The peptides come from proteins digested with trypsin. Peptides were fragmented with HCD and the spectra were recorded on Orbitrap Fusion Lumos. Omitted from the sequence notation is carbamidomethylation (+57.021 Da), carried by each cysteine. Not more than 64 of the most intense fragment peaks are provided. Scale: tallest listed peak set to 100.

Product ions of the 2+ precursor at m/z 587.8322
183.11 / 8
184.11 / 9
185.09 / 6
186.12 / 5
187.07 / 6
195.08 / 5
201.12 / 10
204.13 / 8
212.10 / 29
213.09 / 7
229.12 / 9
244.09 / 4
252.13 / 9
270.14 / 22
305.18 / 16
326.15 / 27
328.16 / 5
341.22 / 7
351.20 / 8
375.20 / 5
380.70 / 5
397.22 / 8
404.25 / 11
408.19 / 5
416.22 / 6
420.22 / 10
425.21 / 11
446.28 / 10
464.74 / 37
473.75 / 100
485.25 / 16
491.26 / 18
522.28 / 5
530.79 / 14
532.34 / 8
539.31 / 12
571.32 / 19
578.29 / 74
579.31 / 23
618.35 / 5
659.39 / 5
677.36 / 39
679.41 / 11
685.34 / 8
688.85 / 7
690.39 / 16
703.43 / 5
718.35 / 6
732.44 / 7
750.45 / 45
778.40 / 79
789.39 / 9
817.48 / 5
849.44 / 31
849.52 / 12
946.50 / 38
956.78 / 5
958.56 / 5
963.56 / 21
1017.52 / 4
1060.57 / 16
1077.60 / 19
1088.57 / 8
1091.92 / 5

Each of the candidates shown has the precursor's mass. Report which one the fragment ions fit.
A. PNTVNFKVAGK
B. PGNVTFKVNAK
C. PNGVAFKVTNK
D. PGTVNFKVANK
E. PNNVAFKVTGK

Answer: E
b and y ions that find a matching peak: 5 for A, 2 for B, 4 for C, 2 for D and 13 for E.

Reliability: 99%
Assignments: y7 at 750.45 | b2 at 212.10 | b3 at 326.15 | y9 at 963.56 | y10 at 1077.60 | y3 at 305.18 | y10-NH3 at 1060.57 | y10-NH3++ at 530.79 | y10++ at 539.31 | y8 at 849.52 | y4 at 404.25 | y6 at 679.41 | b4 at 425.21 | internal VAFK at 446.28 | a2 at 184.11 | y5 at 532.34 | a4 at 397.22 | y2 at 204.13 | y7-H2O at 732.44 | internal NNV at 328.16 | b2-NH3 at 195.08 | b4-NH3 at 408.19 | y2-H2O at 186.12